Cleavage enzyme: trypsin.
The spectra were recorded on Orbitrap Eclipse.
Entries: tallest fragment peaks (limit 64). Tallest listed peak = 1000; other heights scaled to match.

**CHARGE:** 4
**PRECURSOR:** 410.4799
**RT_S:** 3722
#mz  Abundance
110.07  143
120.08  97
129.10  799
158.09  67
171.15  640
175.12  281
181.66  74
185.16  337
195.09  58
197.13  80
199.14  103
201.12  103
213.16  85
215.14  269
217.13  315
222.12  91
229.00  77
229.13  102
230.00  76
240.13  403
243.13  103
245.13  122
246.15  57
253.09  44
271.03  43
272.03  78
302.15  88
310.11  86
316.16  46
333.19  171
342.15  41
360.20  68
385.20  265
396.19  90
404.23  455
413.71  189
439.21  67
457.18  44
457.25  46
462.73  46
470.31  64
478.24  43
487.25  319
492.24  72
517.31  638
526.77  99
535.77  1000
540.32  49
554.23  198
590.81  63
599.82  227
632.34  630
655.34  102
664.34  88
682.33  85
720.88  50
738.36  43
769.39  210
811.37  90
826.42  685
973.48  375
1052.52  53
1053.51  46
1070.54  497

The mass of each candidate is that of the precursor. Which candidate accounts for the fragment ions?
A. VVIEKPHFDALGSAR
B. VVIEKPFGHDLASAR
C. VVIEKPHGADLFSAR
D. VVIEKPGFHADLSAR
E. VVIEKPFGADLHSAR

The answer is B, VVIEKPFGHDLASAR. Matched fragment ions of the b and y series: 11 for A, 18 for B, 11 for C, 15 for D and 15 for E.

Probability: 0.99
Peaks accounted for:
110.07	imm(H)
120.08	imm(F)
158.09	y1-NH3
171.15	a2
175.12	y1
185.16	VI-CO internal
195.09	GH internal
199.14	b2
213.16	VI internal
215.14	IE-CO internal
217.13	PF-CO internal
229.13	y2-NH3
243.13	IE internal
245.13	PF internal
246.15	y2
253.09	HD internal
302.15	PFG internal
310.11	GHD internal
316.16	y3-NH3
333.19	y3
342.15	FGH internal
385.20	y7(2+)
404.23	y4
413.71	y8(2+)
439.21	PFGH internal
457.18	FGHD internal
478.24	y9-H2O(2+)
487.25	y9(2+)
517.31	y5
526.77	y10-H2O(2+)
535.77	y10(2+)
554.23	PFGHD internal
590.81	y11-H2O(2+)
599.82	y11(2+)
632.34	y6
655.34	y12-H2O(2+)
664.34	y12(2+)
720.88	y13(2+)
769.39	y7
826.42	y8
973.48	y9
1052.52	y10-H2O
1053.51	y10-NH3
1070.54	y10